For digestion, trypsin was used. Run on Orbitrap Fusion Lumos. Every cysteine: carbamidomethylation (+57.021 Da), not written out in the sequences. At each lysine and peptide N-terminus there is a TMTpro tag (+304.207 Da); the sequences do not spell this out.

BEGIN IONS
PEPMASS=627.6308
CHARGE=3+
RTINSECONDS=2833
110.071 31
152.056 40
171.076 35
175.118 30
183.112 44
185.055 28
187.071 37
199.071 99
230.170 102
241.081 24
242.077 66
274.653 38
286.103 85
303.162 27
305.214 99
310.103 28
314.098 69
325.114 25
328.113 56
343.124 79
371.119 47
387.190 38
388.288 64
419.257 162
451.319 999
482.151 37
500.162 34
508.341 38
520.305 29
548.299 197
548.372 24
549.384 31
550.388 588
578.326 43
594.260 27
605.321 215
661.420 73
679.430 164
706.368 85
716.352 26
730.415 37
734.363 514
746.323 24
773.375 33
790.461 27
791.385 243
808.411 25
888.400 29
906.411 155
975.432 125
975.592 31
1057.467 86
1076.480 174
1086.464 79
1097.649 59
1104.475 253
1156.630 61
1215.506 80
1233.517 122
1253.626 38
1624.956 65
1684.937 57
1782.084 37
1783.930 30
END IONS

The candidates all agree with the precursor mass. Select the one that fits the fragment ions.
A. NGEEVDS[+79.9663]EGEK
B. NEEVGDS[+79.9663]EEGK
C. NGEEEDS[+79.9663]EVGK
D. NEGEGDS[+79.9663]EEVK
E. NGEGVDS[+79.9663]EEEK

D fits best. b and y ion matches: 4 for A, 4 for B, 5 for C, 9 for D and 3 for E.

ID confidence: 0.99
Ion assignments: y1 +K = 451.32 | y2 +V = 550.39 | y3 +E = 679.43 | b1 +N = 419.26 | b2 +E = 548.30 | b3 +G = 605.32 | b4 +E = 734.36 | b5 +G = 791.39 | b6 +D = 906.41 | y3-H2O = 661.42 | y4-H2O = 790.46 | b4-H2O = 716.35 | b5-H2O = 773.38 | b6-H2O = 888.40 | b7-H3PO4 = 975.43 | b8-H3PO4 = 1104.48 | b9-H3PO4 = 1233.52 | a2 = 520.31 | a4 = 706.37 | int(EG) = 187.07 | cleaved tag = 305.21